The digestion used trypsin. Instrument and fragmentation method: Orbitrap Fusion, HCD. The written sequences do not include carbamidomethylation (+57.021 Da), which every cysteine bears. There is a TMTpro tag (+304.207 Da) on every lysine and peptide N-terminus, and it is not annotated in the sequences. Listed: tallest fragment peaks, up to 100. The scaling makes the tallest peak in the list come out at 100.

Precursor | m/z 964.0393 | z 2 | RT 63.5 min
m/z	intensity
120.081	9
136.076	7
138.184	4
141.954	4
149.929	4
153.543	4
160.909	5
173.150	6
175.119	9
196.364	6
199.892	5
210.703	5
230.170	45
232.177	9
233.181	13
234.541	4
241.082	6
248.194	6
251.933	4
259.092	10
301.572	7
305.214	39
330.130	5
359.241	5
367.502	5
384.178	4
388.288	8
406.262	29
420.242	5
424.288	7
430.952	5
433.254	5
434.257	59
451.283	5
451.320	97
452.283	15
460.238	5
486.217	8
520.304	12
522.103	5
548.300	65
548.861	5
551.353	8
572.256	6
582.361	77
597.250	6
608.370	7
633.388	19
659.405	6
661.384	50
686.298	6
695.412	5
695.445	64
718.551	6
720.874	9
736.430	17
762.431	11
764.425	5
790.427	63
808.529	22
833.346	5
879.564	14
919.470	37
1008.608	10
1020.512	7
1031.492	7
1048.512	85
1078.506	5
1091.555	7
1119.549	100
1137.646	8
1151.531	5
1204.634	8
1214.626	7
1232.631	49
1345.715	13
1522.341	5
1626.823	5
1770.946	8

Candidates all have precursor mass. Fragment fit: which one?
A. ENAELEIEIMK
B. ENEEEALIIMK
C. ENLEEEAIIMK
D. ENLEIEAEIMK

Candidate C: ENLEEEAIIMK. b and y ions matched to peaks: 7 for A, 9 for B, 16 for C and 10 for D.

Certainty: 0.99
Peak annotations:
m/z 451.320: y1
m/z 582.361: y2
m/z 695.445: y3
m/z 808.529: y4
m/z 879.564: y5
m/z 1008.608: y6
m/z 1137.646: y7
m/z 434.257: b1
m/z 548.300: b2
m/z 661.384: b3
m/z 790.427: b4
m/z 919.470: b5
m/z 1048.512: b6
m/z 1119.549: b7
m/z 1232.631: b8
m/z 1345.715: b9
m/z 1031.492: b6-NH3
m/z 1214.626: b8-H2O
m/z 406.262: a1
m/z 520.304: a2
m/z 633.388: a3
m/z 762.431: a4
m/z 1020.512: a6
m/z 1091.555: a7
m/z 1204.634: a8
m/z 241.082: int(EE-H2O)
m/z 259.092: int(EE)
m/z 330.130: int(EEA)
m/z 486.217: int(NLEE)
m/z 305.214: tag ion